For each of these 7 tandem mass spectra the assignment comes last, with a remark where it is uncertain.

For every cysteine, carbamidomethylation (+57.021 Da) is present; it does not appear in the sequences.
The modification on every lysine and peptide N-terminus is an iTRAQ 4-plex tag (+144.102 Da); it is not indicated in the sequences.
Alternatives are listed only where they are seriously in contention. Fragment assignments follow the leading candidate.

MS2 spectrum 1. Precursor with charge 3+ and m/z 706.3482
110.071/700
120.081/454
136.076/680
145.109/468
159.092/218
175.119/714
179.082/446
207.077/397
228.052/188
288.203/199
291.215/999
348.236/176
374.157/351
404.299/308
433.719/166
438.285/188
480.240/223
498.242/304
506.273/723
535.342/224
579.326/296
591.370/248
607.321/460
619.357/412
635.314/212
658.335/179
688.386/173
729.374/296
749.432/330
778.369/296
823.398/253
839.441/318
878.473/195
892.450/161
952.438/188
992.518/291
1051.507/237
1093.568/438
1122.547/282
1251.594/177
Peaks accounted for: {"y1 +R": 175.12, "y7": 823.40, "y8 +E": 952.44, "y9 +V": 1051.51, "y10 +A": 1122.55, "y11 +E": 1251.59, "b5": 658.34, "b6 +A": 729.37, "b7^2 +H": 433.72, "b8^2 +E": 498.24, "imm(H)": 110.07, "intact tag": 145.11}
Proposed peptides:
1. IAS[-18.0106]EMAHEAVELTSSEMR | 25%
2. IASE[-18.0106]MAHEAVELTSSEMR | 10%
3. another sequence or form | 65%
Too few site-determining ions to place the modification firmly.

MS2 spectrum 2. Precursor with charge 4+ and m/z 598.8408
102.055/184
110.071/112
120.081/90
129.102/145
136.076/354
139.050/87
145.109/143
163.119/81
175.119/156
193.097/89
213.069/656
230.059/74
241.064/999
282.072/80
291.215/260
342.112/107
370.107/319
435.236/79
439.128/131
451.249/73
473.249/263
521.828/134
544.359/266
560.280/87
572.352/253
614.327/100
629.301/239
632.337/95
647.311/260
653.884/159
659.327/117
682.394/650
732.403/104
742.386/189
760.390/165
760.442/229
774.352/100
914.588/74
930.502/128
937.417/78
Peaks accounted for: {"y1 +K": 291.22, "y4 +PGV": 544.36, "y7 +TLR": 914.59, "y8^2 +Q": 521.83, "y9^2 +T": 572.35, "y10^2 +Y": 653.88, "y11^2 +G": 682.39, "y13^2 +GV": 760.44, "b3 +VNN[+0.9840]": 473.25, "b4 +S": 560.28, "b5 +S": 647.31, "b6 +L": 760.39, "b8 +IG": 930.50, "b5-H2O": 629.30, "b6-H2O": 742.39, "a6": 732.40, "imm(Y)": 136.08, "intact tag": 145.11}
Proposed peptides:
1. VNN[+0.9840]SSLIGVGYTQTLRPGVK | 60%
2. VN[+0.9840]NSSLIGVGYTQTLRPGVK | 40%
Too few site-determining ions to place the modification firmly.
Taxon: Mus musculus

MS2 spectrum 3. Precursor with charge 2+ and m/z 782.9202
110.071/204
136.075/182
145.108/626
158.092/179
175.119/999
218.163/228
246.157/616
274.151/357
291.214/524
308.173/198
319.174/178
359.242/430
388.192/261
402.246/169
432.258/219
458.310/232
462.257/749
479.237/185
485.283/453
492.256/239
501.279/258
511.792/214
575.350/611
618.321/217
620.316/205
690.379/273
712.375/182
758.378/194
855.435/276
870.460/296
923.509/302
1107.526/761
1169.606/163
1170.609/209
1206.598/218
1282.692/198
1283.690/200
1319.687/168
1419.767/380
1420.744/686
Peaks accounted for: {"y1 +R": 175.12, "y5": 575.35, "y6 +D": 690.38, "y10": 1107.53, "y11 +V": 1206.60, "y12 +L": 1319.69, "b1 +T": 246.16, "b2 +L": 359.24, "b3 +V": 458.31, "y1-NH3": 158.09, "a1": 218.16, "intact tag": 145.11}
Proposed peptides:
1. TLVSQSN[+0.9840]DLSSLR | 90%
Mods: deamidation on N7; Error: +2.1 ppm; Backbone bonds with an ion: 6 of 12; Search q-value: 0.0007; Taxon: Mus musculus

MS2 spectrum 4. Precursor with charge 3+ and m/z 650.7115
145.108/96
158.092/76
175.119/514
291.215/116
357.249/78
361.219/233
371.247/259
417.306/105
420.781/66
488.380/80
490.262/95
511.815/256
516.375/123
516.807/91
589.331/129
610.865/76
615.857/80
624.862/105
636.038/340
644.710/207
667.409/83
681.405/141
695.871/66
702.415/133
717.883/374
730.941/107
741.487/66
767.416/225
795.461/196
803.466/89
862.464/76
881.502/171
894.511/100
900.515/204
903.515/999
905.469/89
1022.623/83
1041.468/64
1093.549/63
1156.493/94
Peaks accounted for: no ion series assigned
Proposed peptides: unidentified

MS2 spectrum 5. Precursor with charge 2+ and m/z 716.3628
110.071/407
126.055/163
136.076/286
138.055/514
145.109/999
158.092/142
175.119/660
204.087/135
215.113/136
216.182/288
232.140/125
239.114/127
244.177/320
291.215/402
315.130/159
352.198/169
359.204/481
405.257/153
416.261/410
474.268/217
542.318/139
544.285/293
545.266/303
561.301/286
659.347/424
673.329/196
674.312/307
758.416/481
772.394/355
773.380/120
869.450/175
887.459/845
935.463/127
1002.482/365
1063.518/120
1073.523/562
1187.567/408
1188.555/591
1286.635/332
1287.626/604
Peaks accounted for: {"y1 +R": 175.12, "y2 +G": 232.14, "y4 +AL": 416.26, "y7 +GGE": 659.35, "y8 +V": 758.42, "y9 +E": 887.46, "y10 +D": 1002.48, "y11 +A": 1073.52, "y12 +N[+0.9840]": 1188.56, "b1 +V": 244.18, "b2 +N[+0.9840]": 359.20, "b4 +AD": 545.27, "b5 +E": 674.31, "b6 +V": 773.38, "y1-NH3": 158.09, "y2-NH3": 215.11, "y9-H2O": 869.45, "a1": 216.18, "internal-GGEA": 315.13, "intact tag": 145.11}
Proposed peptides:
1. VN[+0.9840]ADEVGGEALGR | 99%
Mods: deamidation on N2; Error: -0.9 ppm; Backbone bonds with an ion: 9 of 12; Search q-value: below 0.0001

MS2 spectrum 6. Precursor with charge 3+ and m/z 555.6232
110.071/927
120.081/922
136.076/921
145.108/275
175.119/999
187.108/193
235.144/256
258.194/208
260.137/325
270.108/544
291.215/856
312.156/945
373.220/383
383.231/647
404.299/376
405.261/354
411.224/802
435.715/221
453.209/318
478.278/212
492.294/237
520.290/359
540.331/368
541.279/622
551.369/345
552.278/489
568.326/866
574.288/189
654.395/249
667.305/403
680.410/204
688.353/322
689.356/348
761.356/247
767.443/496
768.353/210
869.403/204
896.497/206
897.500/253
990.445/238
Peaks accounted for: {"y1 +K": 291.22, "y2 +L": 404.30, "y3 +F": 551.37, "y4 +E": 680.41, "y5 +S": 767.44, "b1 +D": 260.14, "b2 +L": 373.22, "b3 +F": 520.29, "b6 +SD[-18.0106]G": 761.36, "a3": 492.29, "imm(H)": 110.07, "imm(F)": 120.08, "intact tag": 145.11}
Proposed peptides:
1. DLFSD[-18.0106]GHSEFLK | 45%
2. DLFS[-18.0106]DGHSEFLK | 40%
Too few site-determining ions to place the modification firmly.
Taxon: Mus musculus

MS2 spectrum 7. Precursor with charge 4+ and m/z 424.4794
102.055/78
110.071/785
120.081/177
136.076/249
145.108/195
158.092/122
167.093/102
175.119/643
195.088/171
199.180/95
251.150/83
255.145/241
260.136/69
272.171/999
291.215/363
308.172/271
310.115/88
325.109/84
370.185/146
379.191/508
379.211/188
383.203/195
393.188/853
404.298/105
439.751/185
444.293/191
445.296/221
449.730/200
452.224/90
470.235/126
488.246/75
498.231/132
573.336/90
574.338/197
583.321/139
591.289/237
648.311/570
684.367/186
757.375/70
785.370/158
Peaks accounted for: {"y1 +R": 175.12, "y2 +P": 272.17, "y3 +E[-18.0106]": 383.20, "y4 +S": 470.24, "y5 +L": 583.32, "y6 +T": 684.37, "b1 +Y": 308.17, "b2 +A": 379.21, "b4 +PD": 591.29, "b5 +G": 648.31, "b6 +H": 785.37, "b6^2": 393.19, "b7^2 +L": 449.73, "y1-NH3": 158.09, "y2-NH3": 255.15, "y4-H2O": 452.22, "a6": 757.38, "internal-GH-CO": 167.09, "internal-GH": 195.09, "internal-HL": 251.15, "internal-DGH": 310.12, "imm(H)": 110.07, "imm(Y)": 136.08, "intact tag": 145.11}
Proposed peptides:
1. YAPDGHLITLSE[-18.0106]PR | 50%
2. YAPDGHLITLS[-18.0106]EPR | 35%
Too few site-determining ions to place the modification firmly.

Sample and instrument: The biological source of the sample is Mus musculus. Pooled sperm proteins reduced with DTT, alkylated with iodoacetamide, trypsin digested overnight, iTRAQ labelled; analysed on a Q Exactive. The sample: material: sperm; itraq mix: Cmtm4 knockout and wild type. Digestion protease: trypsin. Instrument = Q Exactive.